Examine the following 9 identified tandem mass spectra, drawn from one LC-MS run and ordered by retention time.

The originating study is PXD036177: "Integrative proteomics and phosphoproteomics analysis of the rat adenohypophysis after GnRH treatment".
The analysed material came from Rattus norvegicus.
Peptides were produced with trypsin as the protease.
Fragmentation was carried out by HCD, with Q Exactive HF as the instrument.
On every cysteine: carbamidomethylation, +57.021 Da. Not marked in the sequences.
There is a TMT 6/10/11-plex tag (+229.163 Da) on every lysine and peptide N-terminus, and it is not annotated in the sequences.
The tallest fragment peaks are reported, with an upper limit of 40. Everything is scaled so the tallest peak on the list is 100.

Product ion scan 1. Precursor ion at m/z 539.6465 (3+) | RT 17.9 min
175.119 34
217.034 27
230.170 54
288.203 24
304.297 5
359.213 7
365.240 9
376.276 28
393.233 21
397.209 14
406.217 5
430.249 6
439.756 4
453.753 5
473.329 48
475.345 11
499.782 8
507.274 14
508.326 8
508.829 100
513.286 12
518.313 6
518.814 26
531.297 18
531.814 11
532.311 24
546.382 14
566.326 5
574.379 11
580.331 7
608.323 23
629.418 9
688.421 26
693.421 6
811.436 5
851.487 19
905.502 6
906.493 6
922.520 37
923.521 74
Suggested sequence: HAQSGTIM(+15.99)AVK
How sure: highly likely, 90%
Intensity explained: 21%
Identified fragments: 230.170 [cleaved tag], 376.276 [y1], 397.209 [b6-H2O++], 406.217 [b6++], 453.753 [b7-H2O++], 475.345 [y2], 518.313 [precursor-CH4SO+++], 546.382 [y3], 566.326 [b3], 629.418 [y4-CH4SO], 693.421 [y4], 906.493 [b7-H2O]

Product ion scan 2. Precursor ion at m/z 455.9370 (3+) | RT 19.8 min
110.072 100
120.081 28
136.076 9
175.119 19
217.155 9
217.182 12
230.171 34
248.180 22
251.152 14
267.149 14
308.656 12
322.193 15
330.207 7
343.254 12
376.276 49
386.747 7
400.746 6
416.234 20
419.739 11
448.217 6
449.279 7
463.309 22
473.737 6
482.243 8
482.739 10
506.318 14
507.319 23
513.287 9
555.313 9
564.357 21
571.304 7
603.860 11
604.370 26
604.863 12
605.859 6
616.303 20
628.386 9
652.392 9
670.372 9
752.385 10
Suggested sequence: YIHAAGVIHR
How sure: highly likely, 90%
Intensity explained: 31%
Identified fragments: 110.072 [immonium H], 136.076 [immonium Y], 175.119 [y1], 230.171 [cleaved tag], 322.193 [b3++], 506.318 [b2], 652.392 [y6]

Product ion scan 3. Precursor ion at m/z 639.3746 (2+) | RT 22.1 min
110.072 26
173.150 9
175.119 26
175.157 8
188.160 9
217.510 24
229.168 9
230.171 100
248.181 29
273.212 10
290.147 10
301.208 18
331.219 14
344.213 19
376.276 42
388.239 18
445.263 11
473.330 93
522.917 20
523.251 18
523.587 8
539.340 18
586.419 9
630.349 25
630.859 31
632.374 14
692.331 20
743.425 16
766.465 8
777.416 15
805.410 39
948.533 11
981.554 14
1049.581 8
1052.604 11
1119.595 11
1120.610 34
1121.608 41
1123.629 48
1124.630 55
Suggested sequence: NTCSIPK
How sure: highly likely, 90%
Intensity explained: 40%
Identified fragments: 230.171 [cleaved tag], 344.213 [b1], 376.276 [y1], 445.263 [b2], 473.330 [y2], 586.419 [y3], 630.859 [precursor-NH3++], 692.331 [b4], 777.416 [a5], 805.410 [b5]

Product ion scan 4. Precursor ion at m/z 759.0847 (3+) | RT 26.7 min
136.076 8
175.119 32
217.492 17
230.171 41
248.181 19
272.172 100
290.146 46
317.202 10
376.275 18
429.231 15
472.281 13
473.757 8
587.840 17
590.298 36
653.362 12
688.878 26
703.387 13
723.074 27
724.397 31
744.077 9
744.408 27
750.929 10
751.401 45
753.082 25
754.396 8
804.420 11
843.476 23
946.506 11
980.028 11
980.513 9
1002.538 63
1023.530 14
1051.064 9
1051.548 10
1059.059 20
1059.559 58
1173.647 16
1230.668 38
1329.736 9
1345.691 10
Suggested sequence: STGDITAAGVTEANKEPR
How sure: almost certain, 98%
Intensity explained: 45%
Identified fragments: 175.119 [y1], 230.171 [cleaved tag], 272.172 [y2], 317.202 [b1], 472.281 [y6++], 590.298 [b4], 703.387 [b5], 753.082 [precursor-H2O+++], 843.476 [y14++], 946.506 [b8], 980.028 [y17++], 1002.538 [b16++], 1051.064 [b17++], 1173.647 [y8], 1329.736 [y10]

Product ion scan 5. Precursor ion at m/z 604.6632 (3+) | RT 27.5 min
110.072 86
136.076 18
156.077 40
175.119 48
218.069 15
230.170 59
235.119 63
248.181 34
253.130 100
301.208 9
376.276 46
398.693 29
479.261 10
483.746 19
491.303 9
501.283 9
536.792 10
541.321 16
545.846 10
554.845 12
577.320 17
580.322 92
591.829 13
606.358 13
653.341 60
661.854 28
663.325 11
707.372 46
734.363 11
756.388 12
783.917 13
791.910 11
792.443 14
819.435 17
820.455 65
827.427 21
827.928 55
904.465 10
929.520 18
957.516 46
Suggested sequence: AAEEGKDYPFAR
How sure: almost certain, 99%
Intensity explained: 31%
Identified fragments: 136.076 [immonium Y], 175.119 [y1], 230.170 [cleaved tag], 301.208 [b1], 501.283 [b3], 580.322 [b7++], 591.829 [y8++], 653.341 [y5], 661.854 [b8++], 756.388 [y11++], 783.917 [b10++], 819.435 [b11++]

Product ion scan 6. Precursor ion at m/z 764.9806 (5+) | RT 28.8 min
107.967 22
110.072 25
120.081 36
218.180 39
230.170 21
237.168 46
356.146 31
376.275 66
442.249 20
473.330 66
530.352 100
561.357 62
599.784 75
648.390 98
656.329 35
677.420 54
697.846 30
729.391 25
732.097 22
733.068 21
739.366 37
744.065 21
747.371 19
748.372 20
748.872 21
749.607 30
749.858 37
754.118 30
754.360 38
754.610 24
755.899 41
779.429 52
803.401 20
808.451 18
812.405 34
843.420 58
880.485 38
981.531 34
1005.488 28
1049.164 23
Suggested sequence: TLTSGGHAEHEGKPYCNHPCYSAMFGPK
How sure: highly likely, 90%
Intensity explained: 31%
Identified fragments: 110.072 [immonium H], 120.081 [immonium F], 230.170 [cleaved tag], 237.168 [y2++], 376.275 [y1], 442.249 [b7++], 473.330 [y2], 530.352 [y3], 677.420 [y4], 812.405 [b18+++]

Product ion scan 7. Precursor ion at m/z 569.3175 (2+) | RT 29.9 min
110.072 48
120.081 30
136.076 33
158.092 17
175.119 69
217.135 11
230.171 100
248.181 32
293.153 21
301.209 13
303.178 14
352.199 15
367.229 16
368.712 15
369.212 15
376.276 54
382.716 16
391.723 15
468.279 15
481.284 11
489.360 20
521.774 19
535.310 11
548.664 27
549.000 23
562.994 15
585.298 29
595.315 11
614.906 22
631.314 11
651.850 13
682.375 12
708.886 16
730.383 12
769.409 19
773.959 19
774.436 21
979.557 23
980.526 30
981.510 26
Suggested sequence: AYAFSPPR
How sure: almost certain, 98%
Intensity explained: 34%
Identified fragments: 120.081 [immonium F], 136.076 [immonium Y], 158.092 [y1-NH3], 175.119 [y1], 230.171 [cleaved tag], 301.209 [b1], 352.199 [y3-NH3], 535.310 [b3], 682.375 [b4], 769.409 [b5]

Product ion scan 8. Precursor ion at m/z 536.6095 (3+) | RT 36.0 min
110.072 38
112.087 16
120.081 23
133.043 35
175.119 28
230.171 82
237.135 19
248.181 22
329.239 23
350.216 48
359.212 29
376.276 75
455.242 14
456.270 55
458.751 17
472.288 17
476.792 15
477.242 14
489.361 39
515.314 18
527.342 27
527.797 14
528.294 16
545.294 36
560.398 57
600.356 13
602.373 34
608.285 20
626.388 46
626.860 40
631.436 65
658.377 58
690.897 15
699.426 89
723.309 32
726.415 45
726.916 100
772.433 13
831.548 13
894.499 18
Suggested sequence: VPTVCVDMSTNR
How sure: highly likely, 90%
Intensity explained: 20%
Identified fragments: 112.087 [immonium R-NH3], 133.043 [immonium C(cam)], 175.119 [y1], 230.171 [cleaved tag], 329.239 [b1], 477.242 [y4], 527.342 [b3], 608.285 [y5], 723.309 [y6]

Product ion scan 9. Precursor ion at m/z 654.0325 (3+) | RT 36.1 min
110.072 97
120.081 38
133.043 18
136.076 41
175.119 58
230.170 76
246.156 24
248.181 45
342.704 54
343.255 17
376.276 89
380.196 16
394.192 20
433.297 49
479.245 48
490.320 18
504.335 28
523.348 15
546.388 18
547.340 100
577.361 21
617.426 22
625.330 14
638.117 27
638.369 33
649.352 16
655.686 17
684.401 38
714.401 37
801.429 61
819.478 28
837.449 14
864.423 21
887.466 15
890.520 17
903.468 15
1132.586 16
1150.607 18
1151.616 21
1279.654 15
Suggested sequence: IM(+15.99)HCLGLASDIQK
How sure: almost certain, 99%
Intensity explained: 34%
Identified fragments: 110.072 [immonium H], 133.043 [immonium C(cam)], 230.170 [cleaved tag], 343.255 [b1], 376.276 [y1], 394.192 [b4++], 479.245 [b6++], 504.335 [y2], 617.426 [y3], 819.478 [y5], 890.520 [y6]
Further peaks fit a co-eluting peptide: LQQDSPFSFHGNK [z=3] - 490.320 [y2], 547.340 [y3], 684.401 [y4], 714.401 [b4], 801.429 [b5], 1132.586 [b8], 1279.654 [b9]